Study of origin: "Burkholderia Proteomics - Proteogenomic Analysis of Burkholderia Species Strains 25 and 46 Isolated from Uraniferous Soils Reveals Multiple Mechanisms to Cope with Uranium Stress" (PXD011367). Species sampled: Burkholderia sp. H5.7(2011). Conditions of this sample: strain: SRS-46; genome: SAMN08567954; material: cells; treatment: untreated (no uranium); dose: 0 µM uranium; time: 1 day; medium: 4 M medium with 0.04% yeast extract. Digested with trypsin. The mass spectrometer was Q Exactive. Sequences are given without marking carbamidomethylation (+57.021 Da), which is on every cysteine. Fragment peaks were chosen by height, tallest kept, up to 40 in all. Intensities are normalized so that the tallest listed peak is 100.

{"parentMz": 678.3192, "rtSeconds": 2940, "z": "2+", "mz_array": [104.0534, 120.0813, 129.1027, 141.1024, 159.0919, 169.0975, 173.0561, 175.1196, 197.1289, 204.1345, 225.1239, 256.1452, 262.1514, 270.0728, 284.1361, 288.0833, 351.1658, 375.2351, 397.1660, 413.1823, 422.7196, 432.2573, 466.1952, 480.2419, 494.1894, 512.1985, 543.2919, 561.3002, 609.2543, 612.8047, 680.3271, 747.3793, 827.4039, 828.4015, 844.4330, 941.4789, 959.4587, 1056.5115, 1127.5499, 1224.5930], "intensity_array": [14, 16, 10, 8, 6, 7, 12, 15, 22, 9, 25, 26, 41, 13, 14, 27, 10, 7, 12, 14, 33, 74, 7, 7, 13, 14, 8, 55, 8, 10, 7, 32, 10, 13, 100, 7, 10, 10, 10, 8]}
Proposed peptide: [Gln->pyro-Glu]-QLGDDPWEGISR
Probability correct: 99%
Not ruled out: none
Modified residues: cyclisation to pyroglutamate on the N-terminus
Elemental formula: C59H86N16O21
Calculated mass: 1354.6153 Da
Precursor error: +6.3 ppm
Share of listed intensity explained: 71%
Cleavages seen: 9 of 11
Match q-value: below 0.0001
Order taken from the database: Q1-L2, G3-D4
Fragment matches: 159.0919 (imm W); 173.0561 (internal GD); 175.1196 (y1); 197.1289 (a2); 225.1239 (b2); 262.1514 (y2); 288.0833 (internal GDD); 375.2351 (y3); 413.1823 (internal PWE); 422.7196 (y7^2+); 432.2573 (y4); 494.1894 (b5-H2O); 512.1985 (b5); 543.2919 (y5-H2O); 561.3002 (y5); 609.2543 (b6); 747.3793 (y6); 827.4039 (y7-NH3); 844.4330 (y7); 959.4587 (y8)